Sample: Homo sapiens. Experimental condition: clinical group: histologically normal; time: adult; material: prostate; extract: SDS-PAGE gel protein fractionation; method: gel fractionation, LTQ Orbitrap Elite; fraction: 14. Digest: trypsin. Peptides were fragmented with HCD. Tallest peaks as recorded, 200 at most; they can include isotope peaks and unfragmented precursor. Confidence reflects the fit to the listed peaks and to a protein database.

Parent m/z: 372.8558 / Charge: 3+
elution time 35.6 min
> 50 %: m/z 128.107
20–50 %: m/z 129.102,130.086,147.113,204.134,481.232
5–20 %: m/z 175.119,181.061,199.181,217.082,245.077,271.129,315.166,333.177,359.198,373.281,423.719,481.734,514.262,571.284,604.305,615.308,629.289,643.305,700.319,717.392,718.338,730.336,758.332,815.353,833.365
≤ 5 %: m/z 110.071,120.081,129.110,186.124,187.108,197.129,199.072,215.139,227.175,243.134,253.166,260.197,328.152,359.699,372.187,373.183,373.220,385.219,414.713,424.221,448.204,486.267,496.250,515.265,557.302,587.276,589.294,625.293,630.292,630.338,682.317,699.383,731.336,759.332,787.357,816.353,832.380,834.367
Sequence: (ac)-LDELRDEGK
Posterior probability: 0.99
Not ruled out: none in contention
Modifications: acetylation on the N-terminus | Elemental formula: C46H77N13O19 | Theoretical neutral mass: 1115.5459 Da | Precursor mass error: -0.3 ppm | From protein: Albumin (ALB, P02768) | Protein positions: 206-214 | Precursor neutral mass: 1115.546 Da | Order not fixed by the main ion series: none
Labelled peaks: 147.11 is y1, 204.13 is y2, 333.18 is y3, 448.20 is y4, 604.31 is y5, 717.39 is y6, 359.20 is y6(2+), 423.72 is y7(2+), 481.23 is y8(2+), 271.13 is b2, 129.10 is y1-18, 130.09 is y1-17, 186.12 is y2-18, 187.11 is y2-17, 315.17 is y3-18, 587.28 is y5-17, 699.38 is y6-18, 414.71 is y7-18(2+), 128.11 is a1, 243.13 is a2, 217.08 is internal-DE-28, 245.08 is internal-DE, 385.22 is internal-LRD, 514.26 is internal-DELR, 129.11 is a1 isotope, 359.70 is y6(2+) isotope, 424.22 is y7(2+) isotope, 481.73 is y8(2+) isotope, 515.27 is internal-DELR isotope